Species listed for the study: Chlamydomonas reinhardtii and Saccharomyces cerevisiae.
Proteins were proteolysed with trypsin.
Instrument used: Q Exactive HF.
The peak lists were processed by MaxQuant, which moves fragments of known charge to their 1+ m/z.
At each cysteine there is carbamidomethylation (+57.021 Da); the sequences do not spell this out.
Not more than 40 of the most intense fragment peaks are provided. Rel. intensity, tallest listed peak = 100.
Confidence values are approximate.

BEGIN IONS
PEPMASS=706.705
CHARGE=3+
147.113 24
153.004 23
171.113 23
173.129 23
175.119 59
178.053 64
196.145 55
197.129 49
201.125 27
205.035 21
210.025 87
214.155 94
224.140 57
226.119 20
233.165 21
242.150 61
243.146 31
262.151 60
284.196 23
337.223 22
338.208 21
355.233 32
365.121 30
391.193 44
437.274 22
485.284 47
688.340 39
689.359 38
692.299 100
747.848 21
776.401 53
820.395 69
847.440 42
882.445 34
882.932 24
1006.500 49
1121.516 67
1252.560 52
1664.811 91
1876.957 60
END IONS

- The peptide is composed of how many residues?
  Its length is 18 residues.

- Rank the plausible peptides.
  QLIVAVNKMDSVKWDESR
Posterior probability: 0.99

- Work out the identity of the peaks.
  171.11 [internal-VA] | 175.12 [y1] | 214.16 [a2] | 224.14 [b2-H2O] | 242.15 [b2] | 243.15 [internal-NK] | 262.15 [y2] | 284.20 [internal-IVA] | 337.22 [b3-H2O] | 338.21 [b3-NH3] | 355.23 [b3] | 391.19 [y3] | 437.27 [b4-NH3] | 692.30 [y5] | 747.85 [y12^2] | 820.40 [y6] | 882.45 [y15^2] | 1006.50 [y8] | 1121.52 [y9] | 1252.56 [y10] | 1664.81 [y14] | 1876.96 [y16]